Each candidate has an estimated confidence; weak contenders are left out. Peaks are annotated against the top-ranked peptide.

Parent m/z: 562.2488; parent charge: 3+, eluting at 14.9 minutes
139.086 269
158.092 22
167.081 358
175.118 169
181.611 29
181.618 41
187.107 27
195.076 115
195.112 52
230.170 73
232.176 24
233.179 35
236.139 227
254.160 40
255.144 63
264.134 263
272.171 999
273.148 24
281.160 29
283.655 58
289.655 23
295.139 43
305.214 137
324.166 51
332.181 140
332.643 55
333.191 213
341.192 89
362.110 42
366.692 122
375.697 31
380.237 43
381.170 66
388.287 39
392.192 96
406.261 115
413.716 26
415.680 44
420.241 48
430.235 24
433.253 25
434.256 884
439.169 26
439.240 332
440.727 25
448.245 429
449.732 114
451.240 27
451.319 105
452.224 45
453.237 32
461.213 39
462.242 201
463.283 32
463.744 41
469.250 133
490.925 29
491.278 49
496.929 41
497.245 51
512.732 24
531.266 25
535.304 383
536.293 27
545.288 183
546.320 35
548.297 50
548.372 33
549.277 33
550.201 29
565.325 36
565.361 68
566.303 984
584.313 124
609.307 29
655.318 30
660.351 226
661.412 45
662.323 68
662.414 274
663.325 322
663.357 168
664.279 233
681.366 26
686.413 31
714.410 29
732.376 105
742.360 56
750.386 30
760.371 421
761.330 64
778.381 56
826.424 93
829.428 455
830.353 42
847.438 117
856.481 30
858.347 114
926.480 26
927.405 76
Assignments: y1-17 (158.092), y1 (175.118), int(PP) (195.112), y2-18 (254.160), y2-17 (255.144), y2 (272.171), y5-98^2+ (283.655), intact tag (305.214), y6-98^2+ (332.181), y5^2+ (332.643), y3-98 (341.192), int(PPS(ph)) (362.110), y6^2+ (381.170), a1 (406.261), y7-98^2+ (415.680), b1 (434.256), y3 (439.169), y4-98 (469.250), y9-98^2+ (512.732), a2 (535.304), b2-18 (545.288), y4-17 (550.201), y5-98 (566.303), b3 (660.351), y6-98 (663.357), y5 (664.279), y6 (761.330), b5-98 (826.424), y7-98 (830.353), y8-98 (927.405)
Putative IDs:
- (tmtpro)-EEPPS(ph)PPQS(ph)PR (almost certain, 99%)
PTMs: a TMTpro tag on the N-terminus, phosphorylation on S5 and phosphorylation on S9
Intensity explained: 46%
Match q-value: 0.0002
Protein match: Heat shock factor protein 1 (HSF1, Q00613)
Observed mass: 1683.725 Da

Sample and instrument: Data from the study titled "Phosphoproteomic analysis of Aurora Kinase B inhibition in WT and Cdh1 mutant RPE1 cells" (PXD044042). The sample analysed here came from Homo sapiens. Enzymatic digestion was performed using trypsin. The spectra come from Orbitrap Eclipse, and fragmentation was by HCD.